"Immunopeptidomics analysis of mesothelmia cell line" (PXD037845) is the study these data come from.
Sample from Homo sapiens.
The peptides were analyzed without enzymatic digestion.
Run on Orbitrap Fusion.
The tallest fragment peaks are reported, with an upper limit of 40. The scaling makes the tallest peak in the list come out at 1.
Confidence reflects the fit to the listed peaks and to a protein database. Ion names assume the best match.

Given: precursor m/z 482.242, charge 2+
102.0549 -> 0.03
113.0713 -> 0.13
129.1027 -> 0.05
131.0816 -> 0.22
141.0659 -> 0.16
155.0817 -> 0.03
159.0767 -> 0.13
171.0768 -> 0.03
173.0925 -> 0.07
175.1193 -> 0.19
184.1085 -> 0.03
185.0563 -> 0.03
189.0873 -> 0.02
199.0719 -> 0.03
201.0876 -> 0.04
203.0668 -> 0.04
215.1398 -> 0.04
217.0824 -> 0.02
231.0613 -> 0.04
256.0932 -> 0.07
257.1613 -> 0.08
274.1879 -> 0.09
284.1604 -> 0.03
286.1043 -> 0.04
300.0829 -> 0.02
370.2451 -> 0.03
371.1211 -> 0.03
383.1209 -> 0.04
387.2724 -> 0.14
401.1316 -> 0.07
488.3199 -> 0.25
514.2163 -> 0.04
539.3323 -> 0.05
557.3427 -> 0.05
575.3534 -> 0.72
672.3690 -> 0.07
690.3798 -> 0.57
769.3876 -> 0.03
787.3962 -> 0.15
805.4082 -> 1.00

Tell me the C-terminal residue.
Arginine, symbol R.

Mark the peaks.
{"y1": 175.1193, "y2": 274.1879, "y3": 387.2724, "y4": 488.3199, "y5": 575.3534, "y6": 690.3798, "y7": 805.4082, "b2": 159.0767, "y2-17": 257.1613, "y3-17": 370.2451, "y5-18": 557.3427, "y6-18": 672.3690, "y7-18": 787.3962, "b2-18": 141.0659, "b3-18": 256.0932, "b4-18": 371.1211, "a2": 131.0816, "int. ST-18": 171.0768, "int. DS-18": 185.0563, "int. ST": 189.0873, "int. TD-18": 199.0719, "int. DS": 203.0668, "int. TL": 215.1398, "int. TD": 217.0824, "int. DD": 231.0613}

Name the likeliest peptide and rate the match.
GTDDSTLVR, confident

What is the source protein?
Annexin A7 (ANXA7, P20073), residues 433 to 441.

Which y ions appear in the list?
y1, y2, y3, y4, y5, y6 and y7.

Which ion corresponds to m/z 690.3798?
The peak at m/z 690.3798 is y6: the last 6 residues (DSTLVR), charge 1+.